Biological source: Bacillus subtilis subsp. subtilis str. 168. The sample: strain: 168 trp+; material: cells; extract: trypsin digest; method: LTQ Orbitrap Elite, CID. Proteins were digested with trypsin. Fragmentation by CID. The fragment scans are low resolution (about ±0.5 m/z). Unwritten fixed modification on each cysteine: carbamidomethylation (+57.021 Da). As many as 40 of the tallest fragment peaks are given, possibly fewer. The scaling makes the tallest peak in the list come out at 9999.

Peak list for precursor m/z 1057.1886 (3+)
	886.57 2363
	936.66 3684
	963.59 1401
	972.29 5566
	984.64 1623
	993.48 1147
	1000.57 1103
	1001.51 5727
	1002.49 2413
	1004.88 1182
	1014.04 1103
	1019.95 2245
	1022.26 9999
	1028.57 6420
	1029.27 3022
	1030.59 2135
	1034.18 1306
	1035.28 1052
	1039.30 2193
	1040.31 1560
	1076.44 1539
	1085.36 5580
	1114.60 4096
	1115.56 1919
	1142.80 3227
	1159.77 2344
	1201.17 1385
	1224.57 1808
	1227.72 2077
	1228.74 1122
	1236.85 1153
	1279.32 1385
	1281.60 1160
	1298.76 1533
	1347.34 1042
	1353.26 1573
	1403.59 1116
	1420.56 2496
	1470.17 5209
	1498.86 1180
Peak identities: y7 (886.57), b17^2 (936.66), b18^2 (972.29), y8 (1001.51), y8 iso1 (1002.49), b19^2 (1028.57), b10 (1030.59), b20^2 (1085.36), y9 (1114.60), y9 iso1 (1115.56), b21^2 (1142.80), b11 (1159.77), b22^2 (1224.57), y10 (1227.72), y11 (1298.76), b25^2 (1420.56), b26^2 (1470.17)
First choice: HVPAPVDNAEEPLQFQVALLDYNDYVGR
How sure: very likely
Chemical formula: C143H213N37O45
Calculated mass: 3168.5516 Da
Backbone bonds with an ion: 10 of 27
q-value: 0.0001
Protein's organism: Bacillus subtilis
Precursor neutral mass: 3168.544 Da
Order taken from the database: H1-E10, P12-V17, N23-Y25, G27-R28